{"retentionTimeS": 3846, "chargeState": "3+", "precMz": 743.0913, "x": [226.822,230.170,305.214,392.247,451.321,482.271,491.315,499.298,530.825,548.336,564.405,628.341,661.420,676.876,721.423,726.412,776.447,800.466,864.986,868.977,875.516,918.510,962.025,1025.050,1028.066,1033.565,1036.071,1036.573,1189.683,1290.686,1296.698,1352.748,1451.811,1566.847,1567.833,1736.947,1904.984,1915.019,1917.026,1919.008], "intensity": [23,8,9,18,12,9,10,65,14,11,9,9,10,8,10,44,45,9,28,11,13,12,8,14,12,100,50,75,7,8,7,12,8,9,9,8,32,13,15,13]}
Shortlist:
#1 [+304.2071]-SVGLDVYEK[+304.2071]EPLNR (firm, 99%)
Mods: a TMTpro tag on the N-terminus and a TMTpro tag on K9
Monoisotopic mass: 2226.2505 Da
Precursor mass error: +0.7 ppm
Share of listed intensity explained: 47%
Backbone bonds with an ion: 10 of 13
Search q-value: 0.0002
Species: Bdellovibrio bacteriovorus
Observed mass: 2226.252 Da
Stretches of unproven order: P11-R14
Fragment assignments: y4 (499.298), b5 (776.447), y9^2 (726.412), b10^2 (864.986), b1 (392.247), y6^2 (530.825), b6 (875.516), y13^2 (918.510), y8 (1352.748), y12^2 (868.977), b3 (548.336), b2 (491.315), b4 (661.420), b9^2 (800.466), y4-NH3 (482.271), y5 (628.341), tag ion (305.214), y10 (1566.847), y12 (1736.947), y9 (1451.811), y8^2 (676.876), y7 (1189.683)

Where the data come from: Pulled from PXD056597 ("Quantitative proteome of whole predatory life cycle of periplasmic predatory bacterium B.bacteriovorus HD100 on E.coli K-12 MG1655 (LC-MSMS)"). The sample was sourced from Bdellovibrio bacteriovorus HD100. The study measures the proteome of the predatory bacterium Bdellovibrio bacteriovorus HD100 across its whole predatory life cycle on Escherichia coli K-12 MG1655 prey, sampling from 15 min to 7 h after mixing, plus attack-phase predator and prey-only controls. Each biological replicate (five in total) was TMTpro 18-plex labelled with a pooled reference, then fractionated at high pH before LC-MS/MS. Experimental condition: strain: HD100 and K-12 MG1655; material: cell pellet; genotype: wild type; medium: Ca/HEPES buffer. Proteolysis was carried out with trypsin. Instrument for these spectra: Orbitrap Fusion Lumos.